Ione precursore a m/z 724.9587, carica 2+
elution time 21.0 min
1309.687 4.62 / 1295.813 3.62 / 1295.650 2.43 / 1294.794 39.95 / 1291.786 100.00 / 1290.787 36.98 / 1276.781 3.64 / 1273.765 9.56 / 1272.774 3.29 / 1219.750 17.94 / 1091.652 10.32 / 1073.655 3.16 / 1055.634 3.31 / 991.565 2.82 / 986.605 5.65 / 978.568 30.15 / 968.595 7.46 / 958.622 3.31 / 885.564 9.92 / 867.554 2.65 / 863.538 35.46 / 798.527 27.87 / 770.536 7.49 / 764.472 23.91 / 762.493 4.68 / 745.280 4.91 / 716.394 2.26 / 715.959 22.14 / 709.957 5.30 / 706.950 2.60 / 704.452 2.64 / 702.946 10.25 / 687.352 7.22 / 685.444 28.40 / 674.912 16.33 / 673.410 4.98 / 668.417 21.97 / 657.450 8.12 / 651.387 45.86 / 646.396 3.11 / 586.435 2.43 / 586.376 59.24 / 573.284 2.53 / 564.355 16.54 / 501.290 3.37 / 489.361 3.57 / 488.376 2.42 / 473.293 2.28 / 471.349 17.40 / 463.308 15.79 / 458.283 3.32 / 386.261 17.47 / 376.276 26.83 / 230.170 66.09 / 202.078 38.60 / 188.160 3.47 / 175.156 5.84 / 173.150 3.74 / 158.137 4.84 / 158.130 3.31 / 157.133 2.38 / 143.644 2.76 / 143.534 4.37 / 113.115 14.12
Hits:
#1 LK(tmt)DVISTSK(tmt) - 0.99
Mods: a TMT 6/10/11-plex tag on K2 and a TMT 6/10/11-plex tag on K9 | Theoretical neutral mass: 1447.9016 Da | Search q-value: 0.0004 | Residues the ladder does not order: none
Assignments: 230.170 = intact tag, 586.376 = b3, 651.387 = y4, 863.538 = y6, 978.568 = y7, 685.444 = b4, 798.527 = b5, 376.276 = y1, 764.472 = y5, 715.959 = prec-H2O++, 668.417 = y8++, 471.349 = b2, 564.355 = y3, 463.308 = y2, 885.564 = b6, 657.450 = a4, 770.536 = a5, 968.595 = b7-H2O, 986.605 = b7, 1055.634 = b8-H2O, 867.554 = b6-H2O, 473.293 = int K(tmt)D

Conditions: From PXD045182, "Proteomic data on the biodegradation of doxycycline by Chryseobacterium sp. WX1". The sample is from Chryseobacterium sp. P567. The proteins underwent trypsin digestion. Spectra were recorded on Orbitrap Exploris 480 using HCD fragmentation.